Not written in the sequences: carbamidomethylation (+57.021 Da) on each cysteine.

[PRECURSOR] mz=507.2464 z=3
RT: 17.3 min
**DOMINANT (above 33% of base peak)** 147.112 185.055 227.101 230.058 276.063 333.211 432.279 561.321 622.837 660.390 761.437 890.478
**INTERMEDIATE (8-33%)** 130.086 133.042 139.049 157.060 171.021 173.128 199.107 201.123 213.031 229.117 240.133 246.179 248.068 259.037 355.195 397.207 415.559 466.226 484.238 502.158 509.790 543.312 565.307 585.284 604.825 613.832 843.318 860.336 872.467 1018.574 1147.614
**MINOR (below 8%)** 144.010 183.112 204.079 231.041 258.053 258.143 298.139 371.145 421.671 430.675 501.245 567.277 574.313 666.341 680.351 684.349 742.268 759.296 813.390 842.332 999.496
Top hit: CDPEKETVEVSVK
Est. probability: 99%
Mods: only the fixed ones
Molecular formula: C63H106N16O25S
Monoisotopic mass: 1518.7236 Da
Precursor error: -4.1 ppm
Explained intensity: 76%
Cleavages seen: 12 of 12
Neutral mass: 1518.717 Da
Stretches of unproven order: none
Assignments:
y1 147.112
y2 246.179
y3 333.211
y4 432.279
y5 561.321
y6 660.390
y7 761.437
y8 890.478
y9 1018.574
y9^2 509.790
y10 1147.614
y10^2 574.313
y11^2 622.837
y11^3 415.559
y12^2 680.351
b2 276.063
b4 502.158
b6 759.296
b7 860.336
b7^2 430.675
y1-17 130.086
y5-18 543.312
y8-18 872.467
y10-18^2 565.307
y11-18^2 613.832
b2-18 258.053
b6-17 742.268
b6-18^2 371.145
b7-18 842.332
b7-17 843.318
b7-18^2 421.671
a1 133.042
a2 248.068
precursor-18^3 501.245
int(TV-28) 173.128
int(TV-18) 183.112
int(PE-28) 199.107
int(TV) 201.123
int(PE) 227.101
int(VE) 229.117
int(EK-18) 240.133
int(EK) 258.143
int(PEK) 355.195
int(PEKE) 484.238
int(PEKET) 585.284
int(PEKETV) 684.349

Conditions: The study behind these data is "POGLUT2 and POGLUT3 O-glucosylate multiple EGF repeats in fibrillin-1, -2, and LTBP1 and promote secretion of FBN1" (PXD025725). The sample comes from Homo sapiens. Sample conditions: strain: HEK293T; material: recombinant protein purified from conditioned medium; genotype: wild type; protein: LTBP1. Peptides were produced with trypsin as the protease. The measurements used Q Exactive as the mass spectrometer and HCD for fragmentation.